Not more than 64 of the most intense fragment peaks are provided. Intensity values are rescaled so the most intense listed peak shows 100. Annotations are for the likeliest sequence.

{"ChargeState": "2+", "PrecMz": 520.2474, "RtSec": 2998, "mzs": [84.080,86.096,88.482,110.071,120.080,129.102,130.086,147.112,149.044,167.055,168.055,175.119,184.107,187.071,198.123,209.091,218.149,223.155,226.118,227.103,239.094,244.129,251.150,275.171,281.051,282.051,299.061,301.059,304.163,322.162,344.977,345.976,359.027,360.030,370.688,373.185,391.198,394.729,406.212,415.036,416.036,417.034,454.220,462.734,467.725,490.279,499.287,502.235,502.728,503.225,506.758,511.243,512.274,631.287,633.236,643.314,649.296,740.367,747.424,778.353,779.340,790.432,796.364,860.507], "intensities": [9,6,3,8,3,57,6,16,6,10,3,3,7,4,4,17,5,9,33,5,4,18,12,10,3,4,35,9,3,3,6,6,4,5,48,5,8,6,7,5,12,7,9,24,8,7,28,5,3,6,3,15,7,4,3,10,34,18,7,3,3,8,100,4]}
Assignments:
m/z 84.080: K-NH3 immonium
m/z 120.080: F immonium
m/z 129.102: y1-H2O
m/z 130.086: y1-NH3
m/z 147.112: y1
m/z 218.149: y2
m/z 226.118: b2-H2O
m/z 227.103: b2-NH3
m/z 244.129: b2
m/z 275.171: y3
m/z 373.185: b3-H2O
m/z 391.198: b3
m/z 406.212: y4
m/z 454.220: y8-NH3++
m/z 462.734: y8++
m/z 503.225: y5-NH3
m/z 511.243: parent-H2O++
m/z 631.287: y6-H2O
m/z 649.296: y6
m/z 778.353: y7-H2O
m/z 779.340: y7-NH3
m/z 796.364: y7
Proposed peptide: DKFENMGAK
Conf.: firm
Modified residues: none; Precursor error: -0.2 ppm; Explained intensity: 52%

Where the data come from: Recorded for this sample: organism: Saccharomyces cerevisiae. The peptides result from digestion with trypsin. MS2 fragmentation method: HCD.